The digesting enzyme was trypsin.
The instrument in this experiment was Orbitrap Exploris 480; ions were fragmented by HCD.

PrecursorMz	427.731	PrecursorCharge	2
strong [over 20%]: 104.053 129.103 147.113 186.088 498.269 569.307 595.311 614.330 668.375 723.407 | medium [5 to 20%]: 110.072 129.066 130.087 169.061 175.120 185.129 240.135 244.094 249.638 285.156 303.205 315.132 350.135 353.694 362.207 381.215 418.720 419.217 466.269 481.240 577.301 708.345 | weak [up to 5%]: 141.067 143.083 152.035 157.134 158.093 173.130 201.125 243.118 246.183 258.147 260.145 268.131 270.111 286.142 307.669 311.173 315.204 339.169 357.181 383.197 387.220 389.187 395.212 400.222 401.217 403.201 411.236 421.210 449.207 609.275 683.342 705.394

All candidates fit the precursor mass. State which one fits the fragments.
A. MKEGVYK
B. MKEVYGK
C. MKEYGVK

C fits best.

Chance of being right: 90%
Annotation: {"147.113": "y1 +K", "246.183": "y2 +V", "303.205": "y3 +G", "466.269": "y4 +Y", "595.311": "y5 +E", "723.407": "y6 +K", "362.207": "y6^2", "260.145": "b2 +MK", "389.187": "b3 +E", "609.275": "b5 +YG", "708.345": "b6 +V", "129.103": "y1-18", "130.087": "y1-17", "577.301": "y5-18", "705.394": "y6-18", "353.694": "y6-17^2", "243.118": "b2-17", "418.720": "precursor-18^2", "419.217": "precursor-17^2", "350.135": "internal-EYG", "403.201": "internal-KEY-18", "421.210": "internal-KEY", "449.207": "internal-EYGV", "104.053": "imm(M)"}